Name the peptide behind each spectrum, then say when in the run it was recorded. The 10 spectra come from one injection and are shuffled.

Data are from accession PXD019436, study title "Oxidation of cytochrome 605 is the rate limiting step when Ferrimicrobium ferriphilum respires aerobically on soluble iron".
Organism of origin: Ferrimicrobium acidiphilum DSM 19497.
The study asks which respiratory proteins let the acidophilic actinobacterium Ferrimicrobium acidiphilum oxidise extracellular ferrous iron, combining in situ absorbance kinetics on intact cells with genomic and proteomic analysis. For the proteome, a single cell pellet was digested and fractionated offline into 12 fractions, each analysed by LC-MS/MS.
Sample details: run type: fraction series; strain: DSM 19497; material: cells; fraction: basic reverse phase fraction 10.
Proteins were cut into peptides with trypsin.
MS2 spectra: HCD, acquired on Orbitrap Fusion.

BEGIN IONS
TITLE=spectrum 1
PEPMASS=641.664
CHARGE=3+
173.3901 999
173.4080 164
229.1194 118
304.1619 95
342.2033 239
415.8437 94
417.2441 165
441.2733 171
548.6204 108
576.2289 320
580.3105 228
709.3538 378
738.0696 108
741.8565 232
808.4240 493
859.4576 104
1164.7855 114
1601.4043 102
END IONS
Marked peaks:
229.12,b2
304.16,y2
342.20,b3
417.24,y3
441.27,b4
576.23,internal-PFSED
580.31,y4
709.35,y5
741.86,y12^2
808.42,y6
Ranked matches: {"LDIVPFSEDVVEYLER": 0.99}
Eluted at 49.6 min

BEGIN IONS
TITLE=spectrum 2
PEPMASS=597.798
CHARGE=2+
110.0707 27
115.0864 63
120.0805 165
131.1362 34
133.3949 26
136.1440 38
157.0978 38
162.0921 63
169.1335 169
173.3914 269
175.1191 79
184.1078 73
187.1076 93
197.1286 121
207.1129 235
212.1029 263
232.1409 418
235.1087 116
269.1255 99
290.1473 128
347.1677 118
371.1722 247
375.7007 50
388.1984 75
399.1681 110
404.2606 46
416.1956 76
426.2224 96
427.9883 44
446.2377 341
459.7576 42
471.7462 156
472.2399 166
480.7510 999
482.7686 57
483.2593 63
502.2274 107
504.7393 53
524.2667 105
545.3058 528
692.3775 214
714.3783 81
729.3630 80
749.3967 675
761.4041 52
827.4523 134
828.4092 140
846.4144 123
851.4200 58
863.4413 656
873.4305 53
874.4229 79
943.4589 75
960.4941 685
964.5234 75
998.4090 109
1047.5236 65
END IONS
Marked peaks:
120.08,imm(F)
175.12,y1
184.11,internal-PN-28
207.11,a2
212.10,internal-PN
232.14,y2
235.11,b2
269.13,internal-PNG
347.17,y3
416.20,internal-PNGF
446.24,y4
471.75,y9-18^2
472.24,y9-17^2
480.75,y9^2
524.27,y10^2
545.31,y5
692.38,y6
749.40,y7
846.41,y8-17
863.44,y8
943.46,y9-17
960.49,y9
1047.52,y10
Ranked matches: {"FSPNGFVVDGR": 0.99}
Eluted at 29.8 min

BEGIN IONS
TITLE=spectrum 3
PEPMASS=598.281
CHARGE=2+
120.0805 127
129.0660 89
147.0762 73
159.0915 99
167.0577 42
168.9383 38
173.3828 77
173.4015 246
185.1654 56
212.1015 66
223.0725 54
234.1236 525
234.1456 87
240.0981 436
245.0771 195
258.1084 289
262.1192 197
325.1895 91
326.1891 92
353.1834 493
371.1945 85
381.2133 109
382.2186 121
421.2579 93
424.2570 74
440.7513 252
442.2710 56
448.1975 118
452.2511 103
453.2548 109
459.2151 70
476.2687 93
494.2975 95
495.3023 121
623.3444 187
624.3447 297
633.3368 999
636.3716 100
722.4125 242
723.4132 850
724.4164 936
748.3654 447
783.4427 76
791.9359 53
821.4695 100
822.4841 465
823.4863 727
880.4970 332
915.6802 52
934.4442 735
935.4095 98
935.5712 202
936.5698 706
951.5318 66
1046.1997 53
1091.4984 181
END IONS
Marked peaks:
120.08,imm(F)
159.09,imm(W)
234.12,a2
262.12,b2
421.26,y3
448.20,b3
459.22,y7-17^2
633.34,y5
748.37,y6
934.44,y7
Ranked matches: {"NFWDPDFVR": 0.98}
Eluted at 37.3 min

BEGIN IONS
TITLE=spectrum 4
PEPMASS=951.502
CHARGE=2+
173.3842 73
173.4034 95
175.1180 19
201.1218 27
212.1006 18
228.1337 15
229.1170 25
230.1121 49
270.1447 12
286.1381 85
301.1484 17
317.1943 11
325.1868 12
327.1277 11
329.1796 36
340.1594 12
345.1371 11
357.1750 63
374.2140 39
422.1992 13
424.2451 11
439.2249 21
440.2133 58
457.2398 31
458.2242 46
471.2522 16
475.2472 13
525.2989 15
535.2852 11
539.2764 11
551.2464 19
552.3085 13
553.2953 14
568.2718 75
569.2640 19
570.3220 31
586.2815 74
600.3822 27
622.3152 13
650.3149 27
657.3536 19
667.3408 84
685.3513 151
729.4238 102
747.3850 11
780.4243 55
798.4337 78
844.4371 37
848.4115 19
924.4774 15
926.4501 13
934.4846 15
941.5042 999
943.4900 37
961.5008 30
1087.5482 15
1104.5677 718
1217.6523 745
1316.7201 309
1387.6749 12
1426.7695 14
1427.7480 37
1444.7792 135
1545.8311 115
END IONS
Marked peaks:
175.12,y1
201.12,a2
212.10,internal-TQ-18
228.13,internal-QV
229.12,b2
230.11,internal-TQ
286.14,b3
301.15,internal-ATQ
317.19,y3
329.18,a4
357.18,b4
374.21,y4
440.21,b5-18
458.22,b5
471.25,y9^2
568.27,b6-18
586.28,b6
600.38,y6
657.35,a7
667.34,b7-18
685.35,b7
729.42,y7
780.42,b8-18
798.43,b8
924.48,y9-17
941.50,y9
943.49,b9-18
961.50,b9
1087.55,y10-17
1104.57,y10
1217.65,y11
1316.72,y12
1426.77,y13-18
1427.75,y13-17
1444.78,y13
1545.83,y14
Ranked matches: {"DLGATQVLYPDELLGAAR": 0.99}
Eluted at 41.4 min

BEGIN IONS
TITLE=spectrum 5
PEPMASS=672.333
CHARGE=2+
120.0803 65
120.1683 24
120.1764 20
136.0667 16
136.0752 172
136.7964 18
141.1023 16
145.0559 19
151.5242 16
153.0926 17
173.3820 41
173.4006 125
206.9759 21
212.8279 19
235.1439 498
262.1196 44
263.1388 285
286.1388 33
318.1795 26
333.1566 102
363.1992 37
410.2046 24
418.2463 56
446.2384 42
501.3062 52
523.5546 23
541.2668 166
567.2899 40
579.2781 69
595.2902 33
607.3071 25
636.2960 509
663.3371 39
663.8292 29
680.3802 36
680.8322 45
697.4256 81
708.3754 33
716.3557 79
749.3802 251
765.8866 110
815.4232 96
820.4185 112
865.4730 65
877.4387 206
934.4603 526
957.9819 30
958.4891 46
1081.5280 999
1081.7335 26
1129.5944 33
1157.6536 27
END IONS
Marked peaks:
120.08,imm(F)
136.08,imm(Y)
235.14,a2
262.12,internal-FGG
263.14,b2
333.16,internal-FGGA
363.20,y3
410.20,b3
541.27,y11^2
567.29,a6
579.28,y5
595.29,b6
636.30,y6
680.38,a7
708.38,b7
749.38,y7
820.42,y8
877.44,y9
934.46,y10
1081.53,y11
Ranked matches: {"YVFGGAIGSETSR": 0.99}
Eluted at 28.9 min

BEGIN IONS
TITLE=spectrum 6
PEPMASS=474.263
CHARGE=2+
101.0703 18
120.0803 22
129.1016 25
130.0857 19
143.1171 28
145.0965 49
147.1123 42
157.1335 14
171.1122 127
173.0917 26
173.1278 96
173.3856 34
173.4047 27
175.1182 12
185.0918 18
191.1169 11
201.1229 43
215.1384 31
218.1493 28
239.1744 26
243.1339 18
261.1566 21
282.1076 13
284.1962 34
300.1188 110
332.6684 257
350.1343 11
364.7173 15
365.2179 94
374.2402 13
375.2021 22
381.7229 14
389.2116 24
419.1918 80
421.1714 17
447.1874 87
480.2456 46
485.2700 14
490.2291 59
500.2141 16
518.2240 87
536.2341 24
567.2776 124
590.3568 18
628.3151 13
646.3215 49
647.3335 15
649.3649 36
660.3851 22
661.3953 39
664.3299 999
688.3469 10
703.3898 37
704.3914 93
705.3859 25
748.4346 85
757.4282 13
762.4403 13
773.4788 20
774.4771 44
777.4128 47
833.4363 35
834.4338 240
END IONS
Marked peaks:
120.08,imm(F)
129.10,y1-18
130.09,y1-17
143.12,a2
147.11,y1
171.11,b2
185.09,internal-PS
201.12,y2-17
218.15,y2
282.11,internal-PSD-18
284.20,b3
300.12,internal-PSD
332.67,y6^2
350.13,internal-SDF
365.22,y3
389.21,y7^2
421.17,internal-SDFA
447.19,internal-PSDF
480.25,y4
518.22,internal-PSDFA
567.28,y5
646.32,y6-18
664.33,y6
777.41,y7
834.43,y8
Ranked matches: {"LGLPSDFAK": 0.99}
Eluted at 30.0 min

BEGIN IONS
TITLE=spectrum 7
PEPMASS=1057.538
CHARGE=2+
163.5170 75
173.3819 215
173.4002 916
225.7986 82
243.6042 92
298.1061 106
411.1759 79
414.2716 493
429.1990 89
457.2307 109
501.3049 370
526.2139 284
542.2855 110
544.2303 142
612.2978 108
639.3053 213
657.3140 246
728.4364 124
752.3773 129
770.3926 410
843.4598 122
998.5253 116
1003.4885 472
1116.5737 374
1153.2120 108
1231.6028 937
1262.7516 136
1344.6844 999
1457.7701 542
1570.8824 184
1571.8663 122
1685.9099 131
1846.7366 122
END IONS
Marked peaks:
298.11,b3-18
414.27,y4
429.20,b4
457.23,internal-DLDL
501.30,y5
526.21,b5-18
544.23,b5
639.31,b6-18
657.31,b6
728.44,y7
752.38,b7-18
770.39,b7
843.46,y8
1003.49,y9
1116.57,y10
1231.60,y11
1344.68,y12
1457.77,y13
Ranked matches: {"EADLDLLLDLC(cam)DNISPGIK": 0.99}
Eluted at 46.9 min

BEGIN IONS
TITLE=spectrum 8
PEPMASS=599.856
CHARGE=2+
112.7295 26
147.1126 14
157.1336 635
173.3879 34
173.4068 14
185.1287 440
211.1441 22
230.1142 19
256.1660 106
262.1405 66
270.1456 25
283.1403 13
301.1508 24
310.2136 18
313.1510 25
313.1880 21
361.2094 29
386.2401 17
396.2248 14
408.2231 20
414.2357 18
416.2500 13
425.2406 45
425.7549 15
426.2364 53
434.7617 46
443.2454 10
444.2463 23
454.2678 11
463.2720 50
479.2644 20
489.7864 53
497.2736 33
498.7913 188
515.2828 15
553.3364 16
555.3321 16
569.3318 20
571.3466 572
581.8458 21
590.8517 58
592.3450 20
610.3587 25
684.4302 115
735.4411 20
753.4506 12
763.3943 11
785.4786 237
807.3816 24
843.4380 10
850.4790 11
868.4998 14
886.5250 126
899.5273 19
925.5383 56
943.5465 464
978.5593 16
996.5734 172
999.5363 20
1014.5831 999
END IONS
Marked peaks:
147.11,y1
157.13,a2
185.13,b2
211.14,internal-IP
230.11,internal-AGT
256.17,b3
262.14,y2
310.21,internal-PLV
313.19,b4
361.21,y3
386.24,a5
396.22,b5-18
414.24,b5
425.24,internal-PLVD
434.76,y8-18^2
463.27,y9-18^2
497.27,b6-18
498.79,y10-18^2
515.28,b6
553.34,y5-18
555.33,y11-18^2
571.35,y5
590.85,p-18^2
610.36,b7-18
684.43,y6
785.48,y7
886.53,y8
925.54,y9-18
943.55,y9
996.57,y10-18
1014.58,y10
Ranked matches: {"AIAGTTIPLVDK": 0.99}
Eluted at 30.3 min

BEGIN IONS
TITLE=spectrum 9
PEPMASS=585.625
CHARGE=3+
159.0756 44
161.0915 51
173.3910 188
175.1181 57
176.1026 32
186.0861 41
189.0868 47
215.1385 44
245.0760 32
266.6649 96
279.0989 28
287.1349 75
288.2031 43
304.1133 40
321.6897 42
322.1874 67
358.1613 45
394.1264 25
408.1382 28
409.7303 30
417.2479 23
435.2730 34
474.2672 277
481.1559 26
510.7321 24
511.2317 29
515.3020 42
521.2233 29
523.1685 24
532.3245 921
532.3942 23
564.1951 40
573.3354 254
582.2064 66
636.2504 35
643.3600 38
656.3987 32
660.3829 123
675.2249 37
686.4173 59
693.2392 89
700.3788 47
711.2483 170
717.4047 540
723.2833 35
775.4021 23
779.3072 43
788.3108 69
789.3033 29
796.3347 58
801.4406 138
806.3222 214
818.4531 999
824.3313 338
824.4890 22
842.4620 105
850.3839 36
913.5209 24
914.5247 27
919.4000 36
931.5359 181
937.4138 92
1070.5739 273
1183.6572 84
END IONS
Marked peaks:
159.08,internal-TG
161.09,a2
175.12,y1
186.09,internal-GQ
189.09,b2
215.14,internal-IT
245.08,internal-DE
266.66,y4^2
279.10,internal-DY
287.13,internal-TGQ
304.11,b3
322.19,y2
358.16,internal-DEL
394.13,internal-DYD
408.14,internal-YDE
409.73,y7^2
435.27,y3
481.16,internal-SDYD
515.30,y4-17
521.22,internal-YDEL
523.17,internal-DYDE
532.32,y4
564.20,b5-18
582.21,b5
643.36,y5-17
660.38,y5
693.24,b6-18
700.38,y6-17
711.25,b6
717.40,y6
796.33,a7
806.32,b7-18
818.45,y7
824.33,b7
913.52,y8-18
919.40,b8-18
931.54,y8
937.41,b8
Ranked matches: {"TSDYDELITGQPIFR": 0.99}
Further peaks fit a co-eluting peptide: AKLETLADLDIVGEIR (3+, m/z 586.00): y2 288.20, y3 417.25, y4 474.27, y5 573.34, b6 656.40, y6 686.42, b8 842.46, y8 914.52, b10 1070.57, b11 1183.66
Eluted at 38.0 min

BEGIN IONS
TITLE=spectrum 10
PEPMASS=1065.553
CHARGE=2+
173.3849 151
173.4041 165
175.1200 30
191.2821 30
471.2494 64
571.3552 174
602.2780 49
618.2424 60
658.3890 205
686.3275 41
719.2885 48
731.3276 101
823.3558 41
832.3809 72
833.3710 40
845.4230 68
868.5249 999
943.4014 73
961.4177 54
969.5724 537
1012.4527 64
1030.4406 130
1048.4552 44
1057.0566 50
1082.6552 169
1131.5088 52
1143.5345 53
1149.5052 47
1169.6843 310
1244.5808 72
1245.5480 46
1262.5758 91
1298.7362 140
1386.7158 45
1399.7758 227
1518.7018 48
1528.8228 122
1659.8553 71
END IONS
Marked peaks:
175.12,y1
471.25,b4
571.36,y5
602.28,b5
658.39,y6
731.33,b6
832.38,b7
868.52,y8
943.40,b8-18
961.42,b8
969.57,y9
1030.44,b9-18
1048.46,b9
1057.06,p-17^2
1082.66,y10
1143.53,b10-18
1169.68,y11
1244.58,b11-18
1262.58,b11
1298.74,y12
1399.78,y13
1528.82,y14
1659.86,y15
Ranked matches: {"IDIEMETESLTPISPLSVR": 0.99}
Eluted at 41.4 min